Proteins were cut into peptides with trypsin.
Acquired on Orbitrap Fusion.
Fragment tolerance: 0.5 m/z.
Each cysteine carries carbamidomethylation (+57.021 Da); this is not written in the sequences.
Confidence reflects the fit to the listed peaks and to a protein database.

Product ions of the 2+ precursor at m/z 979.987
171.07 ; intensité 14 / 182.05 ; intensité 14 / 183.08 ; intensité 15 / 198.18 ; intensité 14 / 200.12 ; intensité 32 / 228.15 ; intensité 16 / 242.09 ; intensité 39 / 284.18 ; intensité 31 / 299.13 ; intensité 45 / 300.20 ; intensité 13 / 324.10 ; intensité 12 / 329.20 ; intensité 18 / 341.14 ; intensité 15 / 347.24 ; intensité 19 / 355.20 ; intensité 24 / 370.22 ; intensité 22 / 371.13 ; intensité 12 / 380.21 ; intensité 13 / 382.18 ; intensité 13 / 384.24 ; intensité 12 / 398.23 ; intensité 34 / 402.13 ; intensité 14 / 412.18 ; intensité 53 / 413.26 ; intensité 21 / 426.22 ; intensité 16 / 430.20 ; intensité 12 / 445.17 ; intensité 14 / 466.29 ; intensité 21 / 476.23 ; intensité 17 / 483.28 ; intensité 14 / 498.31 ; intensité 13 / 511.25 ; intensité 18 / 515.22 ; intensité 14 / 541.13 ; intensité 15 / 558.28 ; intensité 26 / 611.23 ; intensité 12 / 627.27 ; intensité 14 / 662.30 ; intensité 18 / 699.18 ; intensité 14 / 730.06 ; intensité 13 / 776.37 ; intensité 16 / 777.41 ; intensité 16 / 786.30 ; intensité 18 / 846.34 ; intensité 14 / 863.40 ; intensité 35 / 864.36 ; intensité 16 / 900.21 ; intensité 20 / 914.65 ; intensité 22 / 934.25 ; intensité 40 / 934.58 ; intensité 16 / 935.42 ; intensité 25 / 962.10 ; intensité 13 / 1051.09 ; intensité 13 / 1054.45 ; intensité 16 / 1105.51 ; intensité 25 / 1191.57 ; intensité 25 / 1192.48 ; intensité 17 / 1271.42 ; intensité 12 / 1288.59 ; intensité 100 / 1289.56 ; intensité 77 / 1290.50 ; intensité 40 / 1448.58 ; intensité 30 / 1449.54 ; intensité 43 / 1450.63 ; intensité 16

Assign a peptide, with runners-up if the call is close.
IGIQVCPSGIASNWEEAK (99%)

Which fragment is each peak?
y3 +EAK (347.24), y4 +E (476.23), y5 +W (662.30), y6 +N (776.37), y7 +S (863.40), y8 +A (934.25), y11 +SGI (1191.57), y12 +P (1288.59), y13 +C (1448.58), b2 +IG (171.07), b3 +I (284.18), b4 +Q (412.18), b5 +V (511.25), y2-H2O (200.12), y3-H2O (329.20), y7-NH3 (846.34), a4 (384.24), a5 (483.28), b4 M+1 (413.26), y7 M+1 (864.36), y11 M+1 (1192.48), y12 M+1 (1289.56)

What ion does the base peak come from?
The peak at m/z 1288.59 belongs to y12, i.e. the last 12 residues (PSGIASNWEEAK), charge 1+.

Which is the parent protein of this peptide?
Carbamoyl phosphate synthase large chain (carB, Q110M4), residues 139 to 156.